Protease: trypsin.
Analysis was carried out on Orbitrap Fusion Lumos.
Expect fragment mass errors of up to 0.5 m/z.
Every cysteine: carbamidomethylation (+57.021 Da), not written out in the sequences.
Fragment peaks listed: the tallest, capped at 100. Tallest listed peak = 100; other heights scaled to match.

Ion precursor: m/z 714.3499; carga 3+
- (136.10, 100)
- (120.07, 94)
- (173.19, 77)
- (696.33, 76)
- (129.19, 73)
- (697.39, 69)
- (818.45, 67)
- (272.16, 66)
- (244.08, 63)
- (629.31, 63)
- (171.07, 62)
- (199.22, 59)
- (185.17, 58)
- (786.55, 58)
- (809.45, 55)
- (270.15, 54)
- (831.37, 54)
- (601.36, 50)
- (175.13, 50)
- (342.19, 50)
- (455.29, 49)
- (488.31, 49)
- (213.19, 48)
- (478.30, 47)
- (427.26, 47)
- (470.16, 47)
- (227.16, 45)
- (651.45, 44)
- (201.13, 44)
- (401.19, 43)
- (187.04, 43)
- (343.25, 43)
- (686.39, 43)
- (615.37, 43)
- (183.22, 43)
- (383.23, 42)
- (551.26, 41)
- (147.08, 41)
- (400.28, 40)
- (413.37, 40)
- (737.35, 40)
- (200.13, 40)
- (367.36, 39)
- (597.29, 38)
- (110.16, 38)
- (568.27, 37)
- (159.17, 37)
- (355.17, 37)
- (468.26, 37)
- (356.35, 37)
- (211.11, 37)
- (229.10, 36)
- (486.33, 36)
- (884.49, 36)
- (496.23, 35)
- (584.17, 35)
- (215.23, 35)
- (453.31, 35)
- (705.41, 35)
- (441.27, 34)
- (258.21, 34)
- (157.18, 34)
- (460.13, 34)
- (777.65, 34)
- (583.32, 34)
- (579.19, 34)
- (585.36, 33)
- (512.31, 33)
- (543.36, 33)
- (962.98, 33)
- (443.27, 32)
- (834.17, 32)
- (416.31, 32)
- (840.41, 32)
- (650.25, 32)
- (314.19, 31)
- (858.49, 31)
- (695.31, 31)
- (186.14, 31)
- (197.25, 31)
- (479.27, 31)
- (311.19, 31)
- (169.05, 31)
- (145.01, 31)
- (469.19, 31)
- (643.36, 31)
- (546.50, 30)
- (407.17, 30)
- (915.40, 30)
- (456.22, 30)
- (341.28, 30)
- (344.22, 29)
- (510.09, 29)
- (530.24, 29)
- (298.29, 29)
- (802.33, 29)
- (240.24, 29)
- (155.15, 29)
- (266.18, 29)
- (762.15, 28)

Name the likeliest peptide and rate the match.
TAVAYPPASLANTFGEWM(ox)AK
Chance of being right: 0.99

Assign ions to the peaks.
Imm-F = 120.07; Imm-Y = 136.10; a2 = 145.01; y1 = 147.08; b2-18 = 155.15; Imm-W = 159.17; b2 = 173.19; a3 = 244.08; b3 = 272.16; b10^2+ = 486.33; y4 = 551.26; b13^2+ = 629.31; y6 = 737.35; y15^2+ = 818.45; b9 = 858.49; y7 = 884.49